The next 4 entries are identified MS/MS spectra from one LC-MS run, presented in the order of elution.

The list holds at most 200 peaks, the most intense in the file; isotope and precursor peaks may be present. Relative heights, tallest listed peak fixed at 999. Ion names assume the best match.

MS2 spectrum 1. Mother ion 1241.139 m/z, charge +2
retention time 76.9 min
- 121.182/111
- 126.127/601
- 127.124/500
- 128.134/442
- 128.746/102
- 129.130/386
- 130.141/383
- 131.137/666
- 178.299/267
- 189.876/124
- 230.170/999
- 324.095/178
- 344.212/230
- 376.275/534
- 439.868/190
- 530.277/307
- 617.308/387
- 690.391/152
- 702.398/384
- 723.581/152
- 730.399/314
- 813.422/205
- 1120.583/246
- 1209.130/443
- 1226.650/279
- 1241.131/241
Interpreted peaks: 126.127 -> reporter; 127.124 -> reporter; 128.134 -> reporter; 129.130 -> reporter; 130.141 -> reporter; 131.137 -> reporter; 230.170 -> intact tag; 344.212 -> b1; 376.275 -> y1; 530.277 -> b3; 617.308 -> b4; 690.391 -> y4; 702.398 -> a5; 730.399 -> b5; 1120.583 -> y8
Likeliest peptide: [TMT6plex]-NGESIM[Oxidation]VELAAGPFENAEK[TMT6plex] via the M+1 peak
Match confidence: 0.90
Share of listed intensity explained: 74%
Cleavages seen: 7 of 18
Protein's organism: Mus musculus

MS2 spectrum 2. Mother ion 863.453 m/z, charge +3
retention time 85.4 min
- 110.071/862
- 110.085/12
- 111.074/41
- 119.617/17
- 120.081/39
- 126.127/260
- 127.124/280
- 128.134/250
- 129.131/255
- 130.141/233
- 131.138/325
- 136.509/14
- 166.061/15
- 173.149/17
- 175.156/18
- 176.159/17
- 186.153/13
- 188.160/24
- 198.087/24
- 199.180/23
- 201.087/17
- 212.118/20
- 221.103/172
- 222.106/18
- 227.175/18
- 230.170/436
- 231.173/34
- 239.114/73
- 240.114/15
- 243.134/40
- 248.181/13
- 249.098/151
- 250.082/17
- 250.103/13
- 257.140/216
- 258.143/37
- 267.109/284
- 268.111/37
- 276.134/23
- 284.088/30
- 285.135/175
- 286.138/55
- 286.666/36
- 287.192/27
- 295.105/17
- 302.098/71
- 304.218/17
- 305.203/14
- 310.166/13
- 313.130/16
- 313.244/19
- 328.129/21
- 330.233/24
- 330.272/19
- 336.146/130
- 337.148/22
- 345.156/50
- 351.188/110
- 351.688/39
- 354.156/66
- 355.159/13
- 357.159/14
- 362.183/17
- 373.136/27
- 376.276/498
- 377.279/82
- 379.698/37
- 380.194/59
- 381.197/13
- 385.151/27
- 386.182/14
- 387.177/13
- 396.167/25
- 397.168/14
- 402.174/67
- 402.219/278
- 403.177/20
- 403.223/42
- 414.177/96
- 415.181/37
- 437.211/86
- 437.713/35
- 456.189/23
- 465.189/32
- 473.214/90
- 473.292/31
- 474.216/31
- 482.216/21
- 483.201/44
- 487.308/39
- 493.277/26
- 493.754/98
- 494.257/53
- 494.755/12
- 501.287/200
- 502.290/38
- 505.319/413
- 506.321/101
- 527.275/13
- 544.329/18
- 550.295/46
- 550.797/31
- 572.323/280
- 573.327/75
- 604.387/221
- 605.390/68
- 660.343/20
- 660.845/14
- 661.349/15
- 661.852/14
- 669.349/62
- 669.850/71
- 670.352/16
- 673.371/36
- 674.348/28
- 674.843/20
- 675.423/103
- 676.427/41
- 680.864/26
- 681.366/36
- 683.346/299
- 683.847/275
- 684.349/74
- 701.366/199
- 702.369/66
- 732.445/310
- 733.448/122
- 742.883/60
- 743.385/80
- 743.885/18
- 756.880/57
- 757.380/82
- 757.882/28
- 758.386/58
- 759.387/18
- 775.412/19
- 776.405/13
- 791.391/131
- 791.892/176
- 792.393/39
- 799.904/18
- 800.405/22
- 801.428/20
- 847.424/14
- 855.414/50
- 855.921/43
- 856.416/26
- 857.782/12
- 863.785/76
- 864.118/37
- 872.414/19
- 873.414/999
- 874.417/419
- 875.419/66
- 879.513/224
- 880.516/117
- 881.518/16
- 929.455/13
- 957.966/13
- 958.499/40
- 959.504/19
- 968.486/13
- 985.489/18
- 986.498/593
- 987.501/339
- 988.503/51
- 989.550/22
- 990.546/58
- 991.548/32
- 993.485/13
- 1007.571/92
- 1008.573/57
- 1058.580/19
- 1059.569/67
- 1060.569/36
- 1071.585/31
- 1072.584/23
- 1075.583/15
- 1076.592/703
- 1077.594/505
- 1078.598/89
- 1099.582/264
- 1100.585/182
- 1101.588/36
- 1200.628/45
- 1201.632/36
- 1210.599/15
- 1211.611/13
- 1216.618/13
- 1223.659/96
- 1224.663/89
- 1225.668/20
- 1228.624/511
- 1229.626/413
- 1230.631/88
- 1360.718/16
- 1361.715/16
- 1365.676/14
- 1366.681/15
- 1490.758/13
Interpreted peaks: 110.071 -> immonium H; 111.074 -> immonium H M+1; 120.081 -> immonium F; 126.127 -> reporter; 127.124 -> reporter; 128.134 -> reporter; 129.131 -> reporter; 130.141 -> reporter; 131.138 -> reporter; 198.087 -> int(S[Dehydrated]Q); 199.180 -> int(LI-CO); 201.087 -> int(AE); 227.175 -> int(LI); 230.170 -> intact tag; 231.173 -> intact tag M+1; 239.114 -> int(EH-CO); 240.114 -> int(EH-CO) M+1; 243.134 -> int(IE); 249.098 -> int(EH-H2O); 250.103 -> int(EH-H2O) M+1; 257.140 -> int(HF-CO); 258.143 -> int(HF-CO) M+1; 267.109 -> int(EH); 268.111 -> int(EH) M+1; 276.134 -> int(QF); 284.088 -> int(EGD-H2O); 285.135 -> int(HF); 286.138 -> int(DVA); 287.192 -> b1; 302.098 -> int(EGD); 336.146 -> int(HFS[Dehydrated]-H2O); 337.148 -> int(HFS[Dehydrated]-H2O) M+1; 345.156 -> int(FS[Dehydrated]Q); 354.156 -> int(HFS[Dehydrated]); 355.159 -> int(HFS[Dehydrated]) M+1; 362.183 -> int(IEH-H2O); 373.136 -> int(AEGD); 376.276 -> y1; 377.279 -> y1 M+1; 380.194 -> int(IEH); 381.197 -> int(IEH) M+1; 396.167 -> int(EHF-H2O); 397.168 -> int(EHF-H2O) M+1; 402.174 -> int(S[Dehydrated]QFG); 402.219 -> b2; 403.177 -> int(S[Dehydrated]QFG) M+1; 403.223 -> b2 M+1; 414.177 -> int(EHF); 415.181 -> int(DVAE); 473.292 -> a3; 482.216 -> int(HFS[Dehydrated]Q); 483.201 -> int(EHFS[Dehydrated]); 487.308 -> y2-H2O; 493.277 -> int(LIEH); 501.287 -> b3; 502.290 -> b3 M+1; 505.319 -> y2; 506.321 -> y2 M+1; 544.329 -> a4; 572.323 -> b4; 573.327 -> b4 M+1; 604.387 -> y3; 605.390 -> y3 M+1; 673.371 -> a5; 675.423 -> y4; 676.427 -> y4 M+1; 680.864 -> y10²⁺; 681.366 -> y10²⁺ M+1; 683.346 -> b11²⁺; 683.847 -> b11²⁺ M+1; 684.349 -> b11²⁺ M+2; 701.366 -> b5; 702.369 -> b5 M+1; 732.445 -> y5; 733.448 -> y5 M+1; 756.880 -> b12²⁺; 757.380 -> b12²⁺ M+1; 757.882 -> b12²⁺ M+2; 791.391 -> b13²⁺; 791.892 -> b13²⁺ M+1; 792.393 -> b13²⁺ M+2; 855.414 -> b14²⁺; 855.921 -> b14²⁺ M+1; 856.416 -> b14²⁺ M+2; 857.782 -> prec-NH3³⁺; 873.414 -> b7; 874.417 -> b7 M+1; 875.419 -> b7 M+2; 879.513 -> y6; 880.516 -> y6 M+1; 881.518 -> y6 M+2; 958.499 -> a8; 959.504 -> a8 M+1; 968.486 -> b8-H2O; 986.498 -> b8; 987.501 -> b8 M+1; 988.503 -> b8 M+2; 990.546 -> y7-NH3; 991.548 -> y7-NH3 M+1; 1007.571 -> y7; 1008.573 -> y7 M+1; 1058.580 -> y8-H2O; 1059.569 -> y8-NH3; 1060.569 -> y8-NH3 M+1; 1071.585 -> a9; 1072.584 -> a9 M+1; 1076.592 -> y8; 1077.594 -> y8 M+1; 1078.598 -> y8 M+2; 1099.582 -> b9; 1100.585 -> b9 M+1; 1101.588 -> b9 M+2; 1200.628 -> a10; 1201.632 -> a10 M+1; 1223.659 -> y9; 1224.663 -> y9 M+1; 1225.668 -> y9 M+2; 1228.624 -> b10; 1229.626 -> b10 M+1; 1230.631 -> b10 M+2; 1360.718 -> y10; 1361.715 -> y10 M+1; 1365.676 -> b11; 1366.681 -> b11 M+1
Likeliest peptide: [TMT6plex]-GDVAEGDLIEHFS[Dehydrated]QFGAVEK[TMT6plex]
Match confidence: 0.90
Share of listed intensity explained: 88%
Cleavages seen: 18 of 19
Protein's organism: Mus musculus

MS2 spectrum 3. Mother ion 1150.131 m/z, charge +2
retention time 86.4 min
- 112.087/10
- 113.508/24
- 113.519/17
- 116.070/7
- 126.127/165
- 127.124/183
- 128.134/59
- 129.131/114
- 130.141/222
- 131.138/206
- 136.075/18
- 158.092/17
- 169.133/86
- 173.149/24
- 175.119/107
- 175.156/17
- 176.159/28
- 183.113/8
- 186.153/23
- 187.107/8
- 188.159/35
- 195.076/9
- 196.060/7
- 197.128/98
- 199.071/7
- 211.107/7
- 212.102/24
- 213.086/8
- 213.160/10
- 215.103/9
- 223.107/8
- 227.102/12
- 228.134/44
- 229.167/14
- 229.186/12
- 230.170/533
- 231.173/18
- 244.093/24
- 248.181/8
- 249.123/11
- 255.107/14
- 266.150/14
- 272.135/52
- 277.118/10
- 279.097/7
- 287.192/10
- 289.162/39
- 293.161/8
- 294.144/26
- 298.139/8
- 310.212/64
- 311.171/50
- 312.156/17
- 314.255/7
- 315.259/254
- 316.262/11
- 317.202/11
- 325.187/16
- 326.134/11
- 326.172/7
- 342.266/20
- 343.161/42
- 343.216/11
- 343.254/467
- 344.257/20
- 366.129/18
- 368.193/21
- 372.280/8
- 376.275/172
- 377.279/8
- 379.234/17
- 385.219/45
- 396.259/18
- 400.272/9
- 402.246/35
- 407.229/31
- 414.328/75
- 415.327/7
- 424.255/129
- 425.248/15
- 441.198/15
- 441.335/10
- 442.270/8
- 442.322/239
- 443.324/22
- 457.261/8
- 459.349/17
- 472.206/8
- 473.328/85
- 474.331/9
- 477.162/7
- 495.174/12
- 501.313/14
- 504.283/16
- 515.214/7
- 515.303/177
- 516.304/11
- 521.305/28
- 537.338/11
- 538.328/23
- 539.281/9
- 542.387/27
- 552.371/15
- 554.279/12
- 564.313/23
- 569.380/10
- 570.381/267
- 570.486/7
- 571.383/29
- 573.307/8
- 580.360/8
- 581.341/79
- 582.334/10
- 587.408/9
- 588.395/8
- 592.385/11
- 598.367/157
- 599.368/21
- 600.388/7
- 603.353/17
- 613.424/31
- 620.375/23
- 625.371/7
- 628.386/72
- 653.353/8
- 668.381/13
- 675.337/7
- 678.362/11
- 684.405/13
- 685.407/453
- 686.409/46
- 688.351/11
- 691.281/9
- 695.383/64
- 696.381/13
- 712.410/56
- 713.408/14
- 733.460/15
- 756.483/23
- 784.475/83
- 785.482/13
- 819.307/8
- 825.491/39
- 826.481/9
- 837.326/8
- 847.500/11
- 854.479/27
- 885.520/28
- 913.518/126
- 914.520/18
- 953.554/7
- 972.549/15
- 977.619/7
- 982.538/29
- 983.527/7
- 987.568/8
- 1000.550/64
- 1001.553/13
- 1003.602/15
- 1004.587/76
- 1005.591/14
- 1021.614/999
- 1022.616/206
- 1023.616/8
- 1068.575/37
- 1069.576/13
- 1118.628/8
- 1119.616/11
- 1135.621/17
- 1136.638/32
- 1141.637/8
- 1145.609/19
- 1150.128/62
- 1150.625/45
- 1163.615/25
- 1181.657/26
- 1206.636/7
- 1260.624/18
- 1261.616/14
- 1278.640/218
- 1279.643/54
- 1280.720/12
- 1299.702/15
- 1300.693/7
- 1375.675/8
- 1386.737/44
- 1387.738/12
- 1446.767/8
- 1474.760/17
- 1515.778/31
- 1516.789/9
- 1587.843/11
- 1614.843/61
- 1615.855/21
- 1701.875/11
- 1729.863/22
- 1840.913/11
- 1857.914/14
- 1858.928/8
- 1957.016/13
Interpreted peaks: 112.087 -> immonium R-NH3; 126.127 -> reporter; 127.124 -> reporter; 128.134 -> reporter; 129.131 -> reporter; 130.141 -> reporter; 131.138 -> reporter; 136.075 -> immonium Y; 158.092 -> y1-NH3; 169.133 -> int(PV-CO); 175.119 -> y1; 187.107 -> int(DV-CO); 197.128 -> int(PV); 212.102 -> int(NP); 213.086 -> int(DP); 213.160 -> int(VL); 215.103 -> int(DV); 228.134 -> int(VQ); 230.170 -> intact tag; 231.173 -> intact tag M+1; 244.093 -> int(QD); 272.135 -> y2-NH3; 279.097 -> int(YD); 289.162 -> y2; 310.212 -> int(PVL); 311.171 -> int(NPV); 312.156 -> int(DPV); 315.259 -> a1; 316.262 -> a1 M+1; 325.187 -> int(LNP); 343.161 -> int(VQD); 343.254 -> b1; 344.257 -> b1 M+1; 366.129 -> int(SYD); 385.219 -> y3-NH3; 402.246 -> y3; 414.328 -> a2; 424.255 -> int(PVLN); 442.322 -> b2; 443.324 -> b2 M+1; 472.206 -> int(QDVE); 495.174 -> int(ESYD); 501.313 -> y4; 521.305 -> int(PVLNP); 542.387 -> a3; 552.371 -> b3-H2O; 570.381 -> b3; 571.383 -> b3 M+1; 581.341 -> y5-NH3; 598.367 -> y5; 599.368 -> y5 M+1; 620.375 -> int(PVLNPV); 668.381 -> b4-NH3; 685.407 -> b4; 686.409 -> b4 M+1; 695.383 -> y6-NH3; 696.381 -> y6-NH3 M+1; 712.410 -> y6; 713.408 -> y6 M+1; 756.483 -> a5; 784.475 -> b5; 785.482 -> b5 M+1; 825.491 -> y7; 885.520 -> a6; 913.518 -> b6; 914.520 -> b6 M+1; 972.549 -> a7; 982.538 -> b7-H2O; 983.527 -> b7-NH3; 1000.550 -> b7; 1001.553 -> b7 M+1; 1004.587 -> y9-NH3; 1005.591 -> y9-NH3 M+1; 1021.614 -> y9; 1022.616 -> y9 M+1; 1023.616 -> y9 M+2; 1118.628 -> y10-H2O; 1119.616 -> y10-NH3; 1135.621 -> a8; 1136.638 -> y10; 1145.609 -> b8-H2O; 1150.128 -> prec²⁺; 1150.625 -> prec²⁺ M+1; 1163.615 -> b8; 1260.624 -> b9-H2O; 1278.640 -> b9; 1279.643 -> b9 M+1; 1299.702 -> y11; 1386.737 -> y12; 1387.738 -> y12 M+1; 1446.767 -> a11; 1474.760 -> b11; 1515.778 -> y13; 1516.789 -> y13 M+1; 1587.843 -> b12; 1614.843 -> y14; 1615.855 -> y14 M+1; 1701.875 -> b13; 1729.863 -> y15; 1840.913 -> y16-NH3; 1957.016 -> y17
Likeliest peptide: [TMT6plex]-LVQDVESYDPVLNPVLNR
Match confidence: 0.99
Share of listed intensity explained: 81%
Cleavages seen: 16 of 17

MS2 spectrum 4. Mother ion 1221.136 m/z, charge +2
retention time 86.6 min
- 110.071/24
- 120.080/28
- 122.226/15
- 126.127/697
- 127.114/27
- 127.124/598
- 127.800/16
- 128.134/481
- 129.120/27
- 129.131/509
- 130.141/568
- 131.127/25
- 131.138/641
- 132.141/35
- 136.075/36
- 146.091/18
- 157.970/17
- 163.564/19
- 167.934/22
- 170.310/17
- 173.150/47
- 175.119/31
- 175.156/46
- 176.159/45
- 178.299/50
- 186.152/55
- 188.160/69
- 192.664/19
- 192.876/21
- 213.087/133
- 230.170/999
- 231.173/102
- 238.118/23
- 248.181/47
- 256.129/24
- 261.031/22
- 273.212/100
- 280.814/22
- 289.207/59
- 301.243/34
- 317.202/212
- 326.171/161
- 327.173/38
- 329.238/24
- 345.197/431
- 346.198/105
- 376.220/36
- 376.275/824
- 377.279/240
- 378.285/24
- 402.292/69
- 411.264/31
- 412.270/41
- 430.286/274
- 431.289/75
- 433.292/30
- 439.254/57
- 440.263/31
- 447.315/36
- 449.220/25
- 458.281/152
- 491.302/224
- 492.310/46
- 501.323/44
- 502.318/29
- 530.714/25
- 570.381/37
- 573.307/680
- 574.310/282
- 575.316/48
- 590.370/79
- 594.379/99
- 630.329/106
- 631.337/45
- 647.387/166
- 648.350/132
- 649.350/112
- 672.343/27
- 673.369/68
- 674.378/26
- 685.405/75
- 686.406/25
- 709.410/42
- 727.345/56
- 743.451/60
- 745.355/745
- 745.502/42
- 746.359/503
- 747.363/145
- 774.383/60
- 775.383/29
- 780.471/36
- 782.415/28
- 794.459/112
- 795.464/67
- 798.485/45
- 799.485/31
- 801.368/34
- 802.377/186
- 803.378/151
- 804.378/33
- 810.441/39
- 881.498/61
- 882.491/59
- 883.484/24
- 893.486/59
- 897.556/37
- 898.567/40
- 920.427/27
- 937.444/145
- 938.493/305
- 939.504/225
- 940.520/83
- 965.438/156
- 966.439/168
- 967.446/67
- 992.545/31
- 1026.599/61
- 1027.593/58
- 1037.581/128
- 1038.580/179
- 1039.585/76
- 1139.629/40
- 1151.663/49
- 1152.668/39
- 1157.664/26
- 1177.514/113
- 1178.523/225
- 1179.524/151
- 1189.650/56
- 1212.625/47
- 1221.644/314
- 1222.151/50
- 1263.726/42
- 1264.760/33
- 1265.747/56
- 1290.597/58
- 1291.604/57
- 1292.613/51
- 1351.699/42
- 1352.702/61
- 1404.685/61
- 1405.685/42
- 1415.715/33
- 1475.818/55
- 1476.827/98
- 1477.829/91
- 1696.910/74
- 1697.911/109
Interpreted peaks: 120.080 -> immonium F; 126.127 -> reporter; 127.124 -> reporter; 128.134 -> reporter; 129.131 -> reporter; 130.141 -> reporter; 131.138 -> reporter; 132.141 -> reporter M+1; 136.075 -> immonium Y; 213.087 -> int(PD); 230.170 -> intact tag; 231.173 -> intact tag M+1; 317.202 -> a1; 326.171 -> int(PDL); 327.173 -> int(PDL) M+1; 345.197 -> b1; 346.198 -> b1 M+1; 376.275 -> y1; 377.279 -> y1 M+1; 378.285 -> y1 M+2; 430.286 -> a2; 431.289 -> a2 M+1; 439.254 -> int(PDLI); 458.281 -> b2; 491.302 -> y2; 492.310 -> y2 M+1; 573.307 -> b3; 574.310 -> b3 M+1; 575.316 -> b3 M+2; 590.370 -> y3; 630.329 -> b4; 631.337 -> b4 M+1; 647.387 -> y4; 727.345 -> b5-H2O; 745.355 -> b5; 746.359 -> b5 M+1; 747.363 -> b5 M+2; 774.383 -> a6; 775.383 -> a6 M+1; 794.459 -> y5; 795.464 -> y5 M+1; 802.377 -> b6; 803.378 -> b6 M+1; 804.378 -> b6 M+2; 881.498 -> y6; 937.444 -> a7; 965.438 -> b7; 966.439 -> b7 M+1; 967.446 -> b7 M+2; 1037.581 -> y8; 1038.580 -> y8 M+1; 1039.585 -> y8 M+2; 1177.514 -> b9; 1178.523 -> b9 M+1; 1179.524 -> b9 M+2; 1290.597 -> b10; 1291.604 -> b10 M+1; 1292.613 -> b10 M+2; 1475.818 -> y12; 1476.827 -> y12 M+1; 1477.829 -> y12 M+2
Likeliest peptide: [TMT6plex]-DLDGN[Deamidated]GYPDLIVGSFGVDK[TMT6plex] via the M+1 peak
Match confidence: 0.90
Share of listed intensity explained: 74%
Cleavages seen: 16 of 18

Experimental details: Species listed for the study: Homo sapiens and Mus musculus. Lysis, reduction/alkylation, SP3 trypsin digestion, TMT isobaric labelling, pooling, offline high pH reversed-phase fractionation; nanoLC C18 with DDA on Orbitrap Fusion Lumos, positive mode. The sample: method: TMT isobaric labelling, high pH reversed-phase fractionation, nanoLC-MS/MS DDA; fraction: fraction 11. Protease for the digest: trypsin. Ions fragmented via HCD.